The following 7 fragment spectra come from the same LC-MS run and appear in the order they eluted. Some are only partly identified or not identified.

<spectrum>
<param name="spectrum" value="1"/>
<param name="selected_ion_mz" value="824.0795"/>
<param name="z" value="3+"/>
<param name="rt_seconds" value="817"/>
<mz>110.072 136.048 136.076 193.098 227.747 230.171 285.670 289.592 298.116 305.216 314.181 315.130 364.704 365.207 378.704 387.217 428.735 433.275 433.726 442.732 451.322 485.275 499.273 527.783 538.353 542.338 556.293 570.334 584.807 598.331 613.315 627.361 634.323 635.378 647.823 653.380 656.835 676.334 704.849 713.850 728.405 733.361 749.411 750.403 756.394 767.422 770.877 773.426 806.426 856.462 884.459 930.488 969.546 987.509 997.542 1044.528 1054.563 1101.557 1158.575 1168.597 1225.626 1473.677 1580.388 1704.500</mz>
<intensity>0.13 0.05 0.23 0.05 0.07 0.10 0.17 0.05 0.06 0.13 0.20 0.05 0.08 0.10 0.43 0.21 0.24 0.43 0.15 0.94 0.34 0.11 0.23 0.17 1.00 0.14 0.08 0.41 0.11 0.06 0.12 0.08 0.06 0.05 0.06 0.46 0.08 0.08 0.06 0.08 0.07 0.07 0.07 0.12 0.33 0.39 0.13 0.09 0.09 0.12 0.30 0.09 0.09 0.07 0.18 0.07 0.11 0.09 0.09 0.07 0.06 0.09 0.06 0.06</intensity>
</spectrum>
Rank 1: [TMTpro]-QHGEQLGGGGSGGGGYNN[Deamidated]SK[TMTpro]
Confidence: 98%
Protein match: Pumilio homolog 1 (PUM1, Q14671)
Position in protein: 88-107
Organism: Homo sapiens
Identified fragments: 110.07 -> immonium H; 136.08 -> immonium Y; 285.67 -> b2²⁺; 305.22 -> cleaved tag; 314.18 -> b3²⁺; 315.13 -> internal GEQ; 378.70 -> b4²⁺; 433.28 -> b1; 433.73 -> b5-H2O²⁺; 442.73 -> b5²⁺; 451.32 -> y1; 499.27 -> b6²⁺; 527.78 -> b7²⁺; 538.35 -> y2; 542.34 -> a2; 556.29 -> b8²⁺; 570.33 -> b2; 584.81 -> b9²⁺; 613.32 -> b10²⁺; 627.36 -> b3; 635.38 -> y3-H2O; 647.82 -> b11-H2O²⁺; 653.38 -> y3; 656.84 -> b11²⁺; 676.33 -> b12-H2O²⁺; 704.85 -> b13-H2O²⁺; 713.85 -> b13²⁺; 728.41 -> a4; 733.36 -> b14-H2O²⁺; 749.41 -> y4-H2O; 750.40 -> y4-NH3; 756.39 -> b4; 767.42 -> y4; 770.88 -> b15²⁺; 856.46 -> a5; 884.46 -> b5; 930.49 -> y5; 969.55 -> a6; 987.51 -> y6; 997.54 -> b6; 1044.53 -> y7; 1054.56 -> b7; 1101.56 -> y8; 1158.58 -> y9; 1168.60 -> b9; 1225.63 -> b10; 1473.68 -> y14

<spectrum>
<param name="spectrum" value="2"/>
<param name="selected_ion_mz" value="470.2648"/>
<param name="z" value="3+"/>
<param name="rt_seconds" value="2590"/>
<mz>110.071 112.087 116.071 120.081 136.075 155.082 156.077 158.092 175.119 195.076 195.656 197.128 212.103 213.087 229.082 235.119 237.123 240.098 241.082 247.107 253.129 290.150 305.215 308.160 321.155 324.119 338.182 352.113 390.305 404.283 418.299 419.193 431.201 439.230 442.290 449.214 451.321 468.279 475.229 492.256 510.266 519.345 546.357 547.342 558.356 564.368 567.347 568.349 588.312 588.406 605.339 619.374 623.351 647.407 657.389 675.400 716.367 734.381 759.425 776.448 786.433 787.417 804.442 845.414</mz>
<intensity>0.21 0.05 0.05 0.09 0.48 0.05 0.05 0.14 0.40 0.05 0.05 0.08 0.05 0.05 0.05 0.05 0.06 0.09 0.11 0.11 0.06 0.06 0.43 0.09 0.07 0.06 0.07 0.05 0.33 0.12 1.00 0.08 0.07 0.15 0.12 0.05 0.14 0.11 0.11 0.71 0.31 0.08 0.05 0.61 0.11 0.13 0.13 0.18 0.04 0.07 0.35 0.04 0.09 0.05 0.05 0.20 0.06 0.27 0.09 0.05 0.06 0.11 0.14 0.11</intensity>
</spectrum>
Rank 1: no peptide assigned

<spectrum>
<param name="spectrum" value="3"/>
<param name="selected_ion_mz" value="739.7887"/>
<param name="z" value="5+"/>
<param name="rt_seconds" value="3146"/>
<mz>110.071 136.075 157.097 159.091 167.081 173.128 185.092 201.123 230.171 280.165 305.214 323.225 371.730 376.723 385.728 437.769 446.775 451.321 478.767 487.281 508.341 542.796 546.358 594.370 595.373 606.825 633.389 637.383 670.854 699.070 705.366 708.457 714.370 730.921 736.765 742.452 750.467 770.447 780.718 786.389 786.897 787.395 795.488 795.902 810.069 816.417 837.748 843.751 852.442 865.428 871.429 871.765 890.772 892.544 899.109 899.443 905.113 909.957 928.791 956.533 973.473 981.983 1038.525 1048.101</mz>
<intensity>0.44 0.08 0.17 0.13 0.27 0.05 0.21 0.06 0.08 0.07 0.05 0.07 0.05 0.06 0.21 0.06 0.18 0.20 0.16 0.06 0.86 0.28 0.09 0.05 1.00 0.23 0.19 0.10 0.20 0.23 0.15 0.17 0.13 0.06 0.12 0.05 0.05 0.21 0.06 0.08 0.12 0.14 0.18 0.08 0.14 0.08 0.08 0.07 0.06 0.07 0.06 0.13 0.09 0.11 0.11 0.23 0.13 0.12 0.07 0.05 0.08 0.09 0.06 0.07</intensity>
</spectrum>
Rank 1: [TMTpro]-AAVSHWQQQSYLDSGIHSGATTTAPSLSGK[TMTpro] isolated at M+1
Confidence: 99%
Protein match: Catenin beta-1 (CTNNB1, P35222)
Position in protein: 20-49
Organism: Homo sapiens
Identified fragments: 110.07 -> immonium H; 136.08 -> immonium Y; 157.10 -> internal PS-CO; 159.09 -> immonium W; 167.08 -> internal PS-H2O; 173.13 -> internal SL-CO; 185.09 -> internal PS; 201.12 -> internal SL; 305.21 -> cleaved tag; 376.72 -> b5-H2O²⁺; 385.73 -> b5²⁺; 437.77 -> y6-H2O²⁺; 446.78 -> y6²⁺; 451.32 -> y1; 478.77 -> b6²⁺; 508.34 -> y2; 542.80 -> b7²⁺; 546.36 -> b3; 595.37 -> y3; 606.83 -> b8²⁺; 633.39 -> b4; 670.85 -> b9²⁺; 705.37 -> b10-H2O²⁺; 708.46 -> y4; 714.37 -> b10²⁺; 742.45 -> a5; 770.45 -> b5; 786.39 -> b19³⁺; 786.90 -> b11-H2O²⁺; 787.40 -> b11-NH3²⁺; 795.49 -> y5; 795.90 -> b11²⁺; 810.07 -> b20³⁺; 843.75 -> b21³⁺; 852.44 -> b12²⁺; 892.54 -> y6; 909.96 -> b13²⁺; 956.53 -> b6; 973.47 -> b15-NH3²⁺; 981.98 -> b15²⁺; 1038.53 -> b16²⁺

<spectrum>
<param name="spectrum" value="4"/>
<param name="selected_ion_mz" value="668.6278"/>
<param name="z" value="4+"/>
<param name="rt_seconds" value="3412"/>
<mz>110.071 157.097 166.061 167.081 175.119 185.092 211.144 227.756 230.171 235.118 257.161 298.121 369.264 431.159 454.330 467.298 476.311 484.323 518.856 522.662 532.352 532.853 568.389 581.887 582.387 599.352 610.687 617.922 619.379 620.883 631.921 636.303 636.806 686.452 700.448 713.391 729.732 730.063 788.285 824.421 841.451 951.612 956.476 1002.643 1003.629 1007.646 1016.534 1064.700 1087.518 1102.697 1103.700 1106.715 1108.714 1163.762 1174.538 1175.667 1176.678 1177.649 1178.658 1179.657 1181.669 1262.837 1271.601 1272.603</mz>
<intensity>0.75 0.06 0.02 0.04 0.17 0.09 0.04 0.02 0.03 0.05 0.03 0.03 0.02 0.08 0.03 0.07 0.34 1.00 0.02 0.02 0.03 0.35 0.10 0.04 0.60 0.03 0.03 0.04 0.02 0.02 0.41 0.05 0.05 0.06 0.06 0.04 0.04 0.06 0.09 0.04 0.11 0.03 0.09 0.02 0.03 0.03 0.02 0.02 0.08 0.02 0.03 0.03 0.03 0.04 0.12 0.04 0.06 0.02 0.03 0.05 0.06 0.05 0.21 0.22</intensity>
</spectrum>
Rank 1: [TMTpro]-K[TMTpro]VDLVVHPSMDQNDPLVR isolated at M+1
Confidence: 99%
Protein match: General transcription factor 3C polypeptide 1 (GTF3C1, Q12789)
Position in protein: 687-704
Organism: Homo sapiens
Identified fragments: 110.07 -> immonium H; 157.10 -> internal PS-CO; 167.08 -> internal PS-H2O; 175.12 -> y1; 185.09 -> internal PS; 211.14 -> internal PL; 235.12 -> internal HP; 257.16 -> y2-NH3; 369.26 -> b1²⁺; 431.16 -> internal PSMD; 467.30 -> b7³⁺; 476.31 -> b3²⁺; 484.32 -> y4; 532.85 -> b4²⁺; 582.39 -> b5²⁺; 599.35 -> y5; 610.69 -> b11³⁺; 631.92 -> b6²⁺; 636.30 -> y11²⁺; 636.81 -> y11²⁺+i; 700.45 -> b7²⁺; 713.39 -> y6; 729.73 -> b14³⁺; 730.06 -> b14³⁺+i; 824.42 -> y7-NH3; 841.45 -> y7; 951.61 -> b3; 956.48 -> y8; 1064.70 -> b4; 1087.52 -> y9; 1163.76 -> b5; 1174.54 -> y10; 1262.84 -> b6; 1271.60 -> y11; 1272.60 -> y11+i

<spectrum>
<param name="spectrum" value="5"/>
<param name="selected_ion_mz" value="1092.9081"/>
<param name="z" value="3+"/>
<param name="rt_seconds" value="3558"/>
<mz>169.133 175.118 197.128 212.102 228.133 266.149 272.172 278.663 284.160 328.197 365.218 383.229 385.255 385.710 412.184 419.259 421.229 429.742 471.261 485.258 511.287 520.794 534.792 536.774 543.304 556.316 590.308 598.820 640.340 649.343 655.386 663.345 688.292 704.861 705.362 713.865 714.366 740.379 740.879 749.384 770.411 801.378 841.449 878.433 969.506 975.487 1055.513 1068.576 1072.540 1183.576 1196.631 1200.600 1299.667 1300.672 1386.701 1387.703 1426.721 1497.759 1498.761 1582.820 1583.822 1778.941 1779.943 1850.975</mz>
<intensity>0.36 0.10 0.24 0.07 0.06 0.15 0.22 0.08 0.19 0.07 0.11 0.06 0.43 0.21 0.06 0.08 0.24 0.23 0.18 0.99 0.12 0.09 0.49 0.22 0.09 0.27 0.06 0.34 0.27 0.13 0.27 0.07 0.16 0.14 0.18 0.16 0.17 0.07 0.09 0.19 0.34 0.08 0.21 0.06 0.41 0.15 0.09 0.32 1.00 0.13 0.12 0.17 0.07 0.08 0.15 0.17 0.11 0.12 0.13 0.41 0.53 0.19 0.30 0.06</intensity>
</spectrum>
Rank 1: [TMTpro]-NHVDAQVQTEAPVPVSVQPPSQYDIPR isolated at M+1
Confidence: 99%
Protein match: Cytoplasmic dynein 2 intermediate chain 2 (DYNC2I2, Q96EX3)
Position in protein: 81-107
Organism: Homo sapiens
Identified fragments: 169.13 -> internal PV-CO; 175.12 -> y1; 197.13 -> internal PV; 228.13 -> internal QV; 266.15 -> internal PVS-H2O; 272.17 -> y2; 278.66 -> b2²⁺; 284.16 -> internal PVS; 328.20 -> b3²⁺; 365.22 -> internal APVP; 383.23 -> internal VPVS; 385.26 -> y3; 385.71 -> b4²⁺; 419.26 -> b1; 421.23 -> b5²⁺; 485.26 -> b6²⁺; 511.29 -> internal PVSVQ; 534.79 -> b7²⁺; 536.77 -> y9²⁺; 556.32 -> b2; 590.31 -> b8-NH3²⁺; 598.82 -> b8²⁺; 640.34 -> b9-H2O²⁺; 649.34 -> b9²⁺; 655.39 -> b3; 663.35 -> y5; 688.29 -> internal PPSQYD; 704.86 -> b10-H2O²⁺; 705.36 -> b10-H2O²⁺+i; 713.87 -> b10²⁺; 714.37 -> b10²⁺+i; 740.38 -> b11-H2O²⁺; 740.88 -> b11-H2O²⁺+i; 749.38 -> b11²⁺; 770.41 -> b4; 841.45 -> b5; 878.43 -> y7; 969.51 -> b6; 975.49 -> y8; 1055.51 -> y9-NH3; 1068.58 -> b7; 1072.54 -> y9; 1183.58 -> y10-NH3; 1196.63 -> b8; 1200.60 -> y10; 1299.67 -> y11; 1300.67 -> y11+i; 1386.70 -> y12; 1387.70 -> y12+i; 1426.72 -> b10; 1497.76 -> b11; 1498.76 -> b11+i; 1582.82 -> y14; 1583.82 -> y14+i; 1778.94 -> y16; 1779.94 -> y16+i

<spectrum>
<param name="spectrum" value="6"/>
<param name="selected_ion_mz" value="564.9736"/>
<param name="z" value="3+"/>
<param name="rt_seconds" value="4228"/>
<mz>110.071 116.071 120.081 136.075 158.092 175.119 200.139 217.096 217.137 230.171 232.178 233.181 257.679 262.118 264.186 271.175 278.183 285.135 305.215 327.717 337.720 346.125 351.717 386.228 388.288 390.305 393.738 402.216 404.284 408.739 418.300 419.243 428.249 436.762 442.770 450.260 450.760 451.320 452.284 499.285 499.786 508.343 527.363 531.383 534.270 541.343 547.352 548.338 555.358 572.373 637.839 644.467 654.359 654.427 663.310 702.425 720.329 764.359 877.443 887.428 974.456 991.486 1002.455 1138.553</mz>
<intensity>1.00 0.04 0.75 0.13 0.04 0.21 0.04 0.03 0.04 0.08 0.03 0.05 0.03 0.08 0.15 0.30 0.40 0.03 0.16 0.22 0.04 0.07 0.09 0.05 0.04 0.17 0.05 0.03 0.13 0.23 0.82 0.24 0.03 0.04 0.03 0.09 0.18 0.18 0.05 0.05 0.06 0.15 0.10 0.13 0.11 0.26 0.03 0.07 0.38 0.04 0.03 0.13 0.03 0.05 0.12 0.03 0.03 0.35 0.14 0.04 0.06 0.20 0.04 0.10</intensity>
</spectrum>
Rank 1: [TMTpro]-LHFNITEDMLR
Confidence: 99%
Specificity: one end was not made by the enzyme
Identified fragments: 110.07 -> immonium H; 120.08 -> immonium F; 158.09 -> y1-NH3; 175.12 -> y1; 262.12 -> internal FN; 271.18 -> y2-NH3; 278.18 -> b2²⁺; 285.14 -> internal HF; 305.22 -> cleaved tag; 346.13 -> internal TED; 351.72 -> b3²⁺; 390.31 -> a1; 402.22 -> y3-NH3; 408.74 -> b4²⁺; 418.30 -> b1; 419.24 -> y3; 527.36 -> a2; 534.27 -> y4; 555.36 -> b2; 637.84 -> b8²⁺; 663.31 -> y5; 702.43 -> b3; 764.36 -> y6; 877.44 -> y7; 974.46 -> y8-NH3; 991.49 -> y8; 1138.55 -> y9

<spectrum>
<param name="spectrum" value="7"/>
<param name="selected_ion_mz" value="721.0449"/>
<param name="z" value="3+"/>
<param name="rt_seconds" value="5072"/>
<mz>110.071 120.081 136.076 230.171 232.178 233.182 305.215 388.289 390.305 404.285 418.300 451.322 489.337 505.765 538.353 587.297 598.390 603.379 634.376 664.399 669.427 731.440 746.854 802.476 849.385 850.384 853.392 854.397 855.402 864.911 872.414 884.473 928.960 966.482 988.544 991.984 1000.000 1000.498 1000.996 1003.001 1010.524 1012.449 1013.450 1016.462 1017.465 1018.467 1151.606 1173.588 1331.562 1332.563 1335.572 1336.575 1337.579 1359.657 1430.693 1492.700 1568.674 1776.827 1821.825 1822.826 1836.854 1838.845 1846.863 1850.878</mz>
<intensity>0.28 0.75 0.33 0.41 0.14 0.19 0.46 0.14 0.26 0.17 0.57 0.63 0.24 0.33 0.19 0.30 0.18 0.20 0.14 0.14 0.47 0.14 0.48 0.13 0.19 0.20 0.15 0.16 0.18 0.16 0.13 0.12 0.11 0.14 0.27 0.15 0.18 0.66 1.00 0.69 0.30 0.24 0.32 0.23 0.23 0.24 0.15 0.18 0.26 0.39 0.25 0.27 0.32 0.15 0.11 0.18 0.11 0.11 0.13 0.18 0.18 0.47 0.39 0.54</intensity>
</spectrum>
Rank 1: unknown

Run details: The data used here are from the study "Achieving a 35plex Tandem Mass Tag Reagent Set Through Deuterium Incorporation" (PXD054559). The sample was obtained from Homo sapiens. The sample: material: cells. Digestion: trypsin. Which fragmentation method? HCD.